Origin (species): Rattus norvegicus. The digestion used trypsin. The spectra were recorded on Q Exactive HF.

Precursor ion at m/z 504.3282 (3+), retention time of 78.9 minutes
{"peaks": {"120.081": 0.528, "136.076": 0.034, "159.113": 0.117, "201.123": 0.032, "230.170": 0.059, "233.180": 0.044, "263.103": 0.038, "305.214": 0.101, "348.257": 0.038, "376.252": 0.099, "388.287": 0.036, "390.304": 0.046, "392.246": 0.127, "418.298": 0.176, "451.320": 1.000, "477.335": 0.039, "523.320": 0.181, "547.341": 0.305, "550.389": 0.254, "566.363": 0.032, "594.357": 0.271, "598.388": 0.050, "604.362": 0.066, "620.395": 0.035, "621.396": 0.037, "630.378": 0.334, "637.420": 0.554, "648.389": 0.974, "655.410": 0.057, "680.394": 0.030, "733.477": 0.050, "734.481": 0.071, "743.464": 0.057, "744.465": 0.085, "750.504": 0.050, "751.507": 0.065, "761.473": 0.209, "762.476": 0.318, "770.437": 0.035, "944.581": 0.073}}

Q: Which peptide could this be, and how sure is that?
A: [TMTpro]-IETIISVK[TMTpro]
Probability correct: 99%

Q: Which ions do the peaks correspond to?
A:
y1	451.32
b3	648.39
y3	637.42
b3-H2O	630.38
b2	547.34
y2	550.39
b4	761.47
b1	418.30
cleaved tag	305.21
b4-H2O	743.46
y4-NH3	733.48
y4	750.50
a1	390.30
a3	620.40
int(IS)	201.12